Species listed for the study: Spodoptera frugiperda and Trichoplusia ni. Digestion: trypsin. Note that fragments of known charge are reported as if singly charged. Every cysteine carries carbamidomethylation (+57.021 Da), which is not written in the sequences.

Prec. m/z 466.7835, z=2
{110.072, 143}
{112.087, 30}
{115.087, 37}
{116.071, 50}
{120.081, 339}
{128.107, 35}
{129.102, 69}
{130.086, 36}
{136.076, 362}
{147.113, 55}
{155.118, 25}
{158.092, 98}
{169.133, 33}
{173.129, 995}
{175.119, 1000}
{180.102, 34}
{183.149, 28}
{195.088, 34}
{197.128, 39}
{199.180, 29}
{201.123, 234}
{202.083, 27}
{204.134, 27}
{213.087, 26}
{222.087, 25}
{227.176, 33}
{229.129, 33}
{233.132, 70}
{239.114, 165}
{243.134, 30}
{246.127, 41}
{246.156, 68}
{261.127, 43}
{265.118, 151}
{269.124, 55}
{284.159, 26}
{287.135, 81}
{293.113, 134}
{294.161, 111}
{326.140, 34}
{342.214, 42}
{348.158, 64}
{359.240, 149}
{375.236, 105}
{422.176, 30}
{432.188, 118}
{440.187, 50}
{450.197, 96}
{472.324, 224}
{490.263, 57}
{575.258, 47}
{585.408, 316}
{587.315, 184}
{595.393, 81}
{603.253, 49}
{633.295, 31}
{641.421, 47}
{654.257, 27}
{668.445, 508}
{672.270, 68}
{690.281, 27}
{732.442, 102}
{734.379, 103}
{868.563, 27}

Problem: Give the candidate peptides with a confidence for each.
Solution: SLM(+15.99)LLLAR (prob. 99%)

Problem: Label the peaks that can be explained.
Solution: 112.087: R-NH3 immonium, 158.092: y(1)-NH3, 173.129: a(2), 175.119: y(1), 199.180: int LL-CO, 201.123: b(2), 227.176: int LL, 229.129: y(2)-NH3, 233.132: int LM(+15.99)-CO, 246.156: y(2), 261.127: int LM(+15.99), 284.159: b(3)-CH4SO, 342.214: y(3)-NH3, 348.158: b(3), 359.240: y(3), 472.324: y(4), 585.408: y(5), 668.445: y(6)-CH4SO, 732.442: y(6)